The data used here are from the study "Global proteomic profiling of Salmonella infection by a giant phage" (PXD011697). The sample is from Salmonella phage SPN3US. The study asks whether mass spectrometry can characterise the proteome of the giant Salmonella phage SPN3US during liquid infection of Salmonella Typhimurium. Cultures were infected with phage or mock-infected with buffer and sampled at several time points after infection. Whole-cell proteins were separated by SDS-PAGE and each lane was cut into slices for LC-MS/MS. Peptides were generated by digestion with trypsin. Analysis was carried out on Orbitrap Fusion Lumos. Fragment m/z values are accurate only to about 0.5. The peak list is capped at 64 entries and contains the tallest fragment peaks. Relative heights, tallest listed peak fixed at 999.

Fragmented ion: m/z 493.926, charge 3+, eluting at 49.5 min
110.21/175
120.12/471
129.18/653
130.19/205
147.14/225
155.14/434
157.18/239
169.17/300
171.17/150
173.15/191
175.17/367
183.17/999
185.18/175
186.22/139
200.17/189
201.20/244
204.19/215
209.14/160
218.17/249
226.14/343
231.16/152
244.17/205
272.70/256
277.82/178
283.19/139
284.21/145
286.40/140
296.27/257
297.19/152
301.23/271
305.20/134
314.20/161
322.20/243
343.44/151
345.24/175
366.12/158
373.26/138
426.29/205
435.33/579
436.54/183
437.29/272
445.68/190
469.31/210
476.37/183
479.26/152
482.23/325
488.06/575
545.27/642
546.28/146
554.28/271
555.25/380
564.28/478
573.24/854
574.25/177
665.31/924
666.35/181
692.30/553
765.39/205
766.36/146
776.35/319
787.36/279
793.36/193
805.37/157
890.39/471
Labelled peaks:
120.12	F immonium
157.18	y1-H2O+
175.17	y1+
200.17	b2+
218.17	y3++
322.20	y2+
435.33	y3+
445.68	y7++
488.06	p-H2O+++
564.28	y4+
665.31	y5+
666.35	y5+ isotope
793.36	y6+
890.39	y7+
Rank 1: QADKFPQTELFR
Probability: 99%
Modifications: none
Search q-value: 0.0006
Order not shown by the fragments: Q1-A2, D3-F5